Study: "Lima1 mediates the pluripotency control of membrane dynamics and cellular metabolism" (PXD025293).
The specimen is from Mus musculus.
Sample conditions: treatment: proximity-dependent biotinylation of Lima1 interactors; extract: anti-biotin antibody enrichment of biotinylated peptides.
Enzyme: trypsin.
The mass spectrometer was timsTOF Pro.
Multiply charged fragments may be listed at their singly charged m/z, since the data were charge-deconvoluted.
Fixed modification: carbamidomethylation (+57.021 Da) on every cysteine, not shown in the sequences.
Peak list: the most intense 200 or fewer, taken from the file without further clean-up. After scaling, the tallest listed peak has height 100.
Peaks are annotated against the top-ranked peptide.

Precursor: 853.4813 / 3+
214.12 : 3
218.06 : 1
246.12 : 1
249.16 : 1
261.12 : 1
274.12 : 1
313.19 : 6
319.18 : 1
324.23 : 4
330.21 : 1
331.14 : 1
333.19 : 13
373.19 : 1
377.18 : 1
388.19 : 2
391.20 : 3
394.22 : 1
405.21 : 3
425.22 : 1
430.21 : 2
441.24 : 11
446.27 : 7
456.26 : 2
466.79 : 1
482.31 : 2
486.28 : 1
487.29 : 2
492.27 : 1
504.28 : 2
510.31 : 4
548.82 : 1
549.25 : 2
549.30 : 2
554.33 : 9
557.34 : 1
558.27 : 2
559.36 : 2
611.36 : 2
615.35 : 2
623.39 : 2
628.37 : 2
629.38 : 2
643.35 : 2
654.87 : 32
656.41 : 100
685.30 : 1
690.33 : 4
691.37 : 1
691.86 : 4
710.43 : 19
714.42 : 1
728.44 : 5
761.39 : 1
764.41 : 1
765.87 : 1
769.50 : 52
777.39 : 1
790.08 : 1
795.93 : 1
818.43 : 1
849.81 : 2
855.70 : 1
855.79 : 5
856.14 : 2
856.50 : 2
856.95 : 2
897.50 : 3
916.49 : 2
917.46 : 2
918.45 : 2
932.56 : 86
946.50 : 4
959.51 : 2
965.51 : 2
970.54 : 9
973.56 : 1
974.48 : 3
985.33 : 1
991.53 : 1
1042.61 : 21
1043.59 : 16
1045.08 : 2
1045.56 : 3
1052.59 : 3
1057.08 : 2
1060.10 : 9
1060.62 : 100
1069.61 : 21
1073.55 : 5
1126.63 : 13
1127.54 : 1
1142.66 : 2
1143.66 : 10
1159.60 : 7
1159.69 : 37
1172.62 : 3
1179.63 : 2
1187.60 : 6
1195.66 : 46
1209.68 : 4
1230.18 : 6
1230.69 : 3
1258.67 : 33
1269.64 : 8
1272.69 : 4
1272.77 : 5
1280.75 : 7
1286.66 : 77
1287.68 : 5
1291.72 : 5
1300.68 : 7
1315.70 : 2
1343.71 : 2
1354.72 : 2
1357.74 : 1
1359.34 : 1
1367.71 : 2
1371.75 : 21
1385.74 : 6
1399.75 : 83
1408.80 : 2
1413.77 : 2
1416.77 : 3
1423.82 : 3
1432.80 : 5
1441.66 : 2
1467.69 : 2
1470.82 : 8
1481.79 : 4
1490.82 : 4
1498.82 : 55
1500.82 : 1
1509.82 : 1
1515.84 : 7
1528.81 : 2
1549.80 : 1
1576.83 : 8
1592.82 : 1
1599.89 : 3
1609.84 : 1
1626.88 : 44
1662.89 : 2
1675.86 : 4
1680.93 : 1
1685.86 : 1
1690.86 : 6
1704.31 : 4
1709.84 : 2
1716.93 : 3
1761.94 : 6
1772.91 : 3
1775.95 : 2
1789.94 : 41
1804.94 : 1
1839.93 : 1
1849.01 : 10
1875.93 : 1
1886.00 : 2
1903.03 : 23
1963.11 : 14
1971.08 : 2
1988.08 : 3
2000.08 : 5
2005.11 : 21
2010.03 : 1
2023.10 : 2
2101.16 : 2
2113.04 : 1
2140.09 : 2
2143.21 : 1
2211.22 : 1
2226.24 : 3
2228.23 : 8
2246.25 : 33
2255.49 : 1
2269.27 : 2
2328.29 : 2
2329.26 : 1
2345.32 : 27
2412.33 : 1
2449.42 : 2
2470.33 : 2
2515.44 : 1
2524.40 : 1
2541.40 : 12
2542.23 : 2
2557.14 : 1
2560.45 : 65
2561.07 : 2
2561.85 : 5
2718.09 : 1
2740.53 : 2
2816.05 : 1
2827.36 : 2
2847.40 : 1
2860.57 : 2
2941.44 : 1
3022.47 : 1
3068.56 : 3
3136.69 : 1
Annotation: 333.19 = y2+ +WK | 446.27 = y3+ +L | 559.36 = y4+ +L | 656.41 = y5+ +P | 769.50 = y6+ +L | 932.56 = y7+ +Y | 466.79 = y7++ | 1060.62 = y8+ +Q | 1159.69 = y9+ +V | 1272.77 = y10+ +L | 1432.80 = y11+ +C | 1849.01 = y15+ | 2005.11 = y16+ +R | 2246.25 = y18+ +QI | 2345.32 = y19+ +V | 1230.18 = y20++ +N | 214.12 = b2+ +VN | 313.19 = b3+ +V | 441.24 = b4+ +Q | 554.33 = b5+ +I | 710.43 = b6+ +R | 970.54 = b8+ +PY | 1069.61 = b9+ +V | 1126.63 = b10+ +G | 1286.66 = b11+ +C | 1399.75 = b12+ +L | 1498.82 = b13+ +V | 1626.88 = b14+ +Q | 1789.94 = b15+ +Y | 1903.03 = b16+ +L | 2000.08 = b17+ +P | 1057.08 = b18++ +L | 2226.24 = b19+ +L | 2412.33 = b20+ +W | 1043.59 = y8-NH3+ | 1142.66 = y9-NH3+ | 628.37 = y10-NH3++ | 916.49 = y15-NH3++ | 1988.08 = y16-NH3+ | 2101.16 = y17-NH3+ | 2328.29 = y19-NH3+ | 1052.59 = b9-NH3+ | 1269.64 = b11-NH3+ | 691.37 = b12-H2O++ | 691.86 = b12-NH3++ | 1481.79 = b13-NH3+ | 1609.84 = b14-NH3+ | 1772.91 = b15-NH3+ | 1886.00 = b16-NH3+ | 991.53 = b17-H2O++ | 1258.67 = a11+ | 1371.75 = a12+ | 1470.82 = a13+ | 1761.94 = a15+ | 218.06 = int. GC | 261.12 = int. PY | 274.12 = int. CL | 324.23 = int. LPL | 331.14 = int. GCL | 373.19 = int. CLV | 391.20 = int. VQY | 405.21 = int. QYL | 430.21 = int. VGCL | 487.29 = int. YLPL | 504.28 = int. LVQY | 510.31 = int. PLLW | 690.33 = int. PYVGCL | 1230.69 = y20++ isotope
Ranked matches: {"VNVQIRPYVGCLVQYLPLLWK": "99%"}
Molecular formula: C122H192N30O28S; Error: -0.9 ppm; Matched intensity: 69%; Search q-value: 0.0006; Source protein: Importin-11 (Ipo11, Q8K2V6); Stretches of unproven order: P7-Y8